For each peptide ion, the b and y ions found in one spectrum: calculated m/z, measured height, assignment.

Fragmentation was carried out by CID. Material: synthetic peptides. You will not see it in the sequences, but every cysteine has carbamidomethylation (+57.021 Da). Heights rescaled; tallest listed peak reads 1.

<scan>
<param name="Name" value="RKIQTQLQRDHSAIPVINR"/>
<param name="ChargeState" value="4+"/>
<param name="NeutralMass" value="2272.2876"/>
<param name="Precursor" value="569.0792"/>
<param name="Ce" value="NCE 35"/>
<x>299.687 356.229 402.246 423.246 468.932 498.801 501.314 503.793 506.955 521.622 526.346 559.317 591.667 598.367 624.690 634.365 700.399 703.387 711.451 746.411 759.929 781.929 782.488 838.471</x>
<RelativeIntensity>0.380 0.030 0.100 0.020 0.090 0.230 0.080 0.020 0.030 0.940 0.030 0.170 0.040 1.000 0.020 0.050 0.010 0.100 0.060 0.020 0.020 0.180 0.250 0.620</RelativeIntensity>
<assignment>"y5 2+" "y6 2+" "y3" "b10 3+" "b11 3+" "b8 2+" "y4" "y9 2+" "y13 3+" "b13 3+" "b4" "b14 3+" "b15 3+" "y5" "b16 3+" "b10 2+" "b18 3+" "y12 2+" "y6" "b12 2+" "y13 2+" "b13 2+" "y7" "b14 2+"</assignment>
</scan>

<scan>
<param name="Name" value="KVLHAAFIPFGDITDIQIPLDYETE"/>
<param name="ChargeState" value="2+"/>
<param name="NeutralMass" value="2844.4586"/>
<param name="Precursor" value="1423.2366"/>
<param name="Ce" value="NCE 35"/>
<x>541.214 549.351 620.388 656.241 767.456 813.438 866.378 869.980 880.540 934.009 977.593 979.462 990.551 1039.078 1095.620 1107.520 1124.661 1153.133 1181.683 1220.604 1234.665 1296.710 1299.186 1335.631 1349.710 1359.189 1409.794 1510.842 1549.763 1625.869 1721.812 1738.953 1867.011 1868.880 1965.933 1980.095</x>
<RelativeIntensity>0.020 0.020 0.030 0.010 0.070 0.020 1.000 0.020 0.530 0.060 0.030 0.180 0.180 0.020 0.060 0.060 0.050 0.220 0.020 0.090 0.100 0.130 0.070 0.010 0.110 0.010 0.040 0.050 0.020 0.260 0.020 0.220 0.170 0.080 0.240 0.930</RelativeIntensity>
<assignment>"y4" "b5" "b6" "y5" "b7" "b15 2+" "y7" "b16 2+" "b8" "b17 2+" "b9" "y8" "b18 2+" "b19 2+" "b20 2+" "y9" "b10" "b21 2+" "b11" "y10" "b22 2+" "b12" "b23 2+" "y11" "b24 2+" "y24 2+" "b13" "b14" "y13" "b15" "y15" "b16" "b17" "y16" "y17" "b18"</assignment>
</scan>

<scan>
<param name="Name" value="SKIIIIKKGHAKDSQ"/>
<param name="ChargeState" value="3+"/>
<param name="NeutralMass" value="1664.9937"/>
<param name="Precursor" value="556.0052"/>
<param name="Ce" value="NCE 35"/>
<x>216.134 234.108 329.218 343.167 371.678 435.725 442.302 462.834 477.230 491.345 499.773 548.267 595.393 612.857 659.440 668.471 669.399 685.326 716.954 725.941 742.348 760.470 796.565 870.443 924.660 998.538</x>
<RelativeIntensity>0.170 0.030 0.140 0.020 0.040 0.080 0.090 0.020 0.030 0.040 0.080 0.040 0.020 0.230 0.020 0.050 0.610 0.030 0.250 1.000 0.110 0.080 0.020 0.070 0.010 0.020</RelativeIntensity>
<assignment>"b2" "y2" "b3" "y6 2+" "y7 2+" "y8 2+" "b4" "b8 2+" "y4" "b9 2+" "y9 2+" "y5" "b11 2+" "y11 2+" "b12 2+" "b6" "y12 2+" "y6" "b13 2+" "y13 2+" "y7" "b14 2+" "b7" "y8" "b8" "y9"</assignment>
</scan>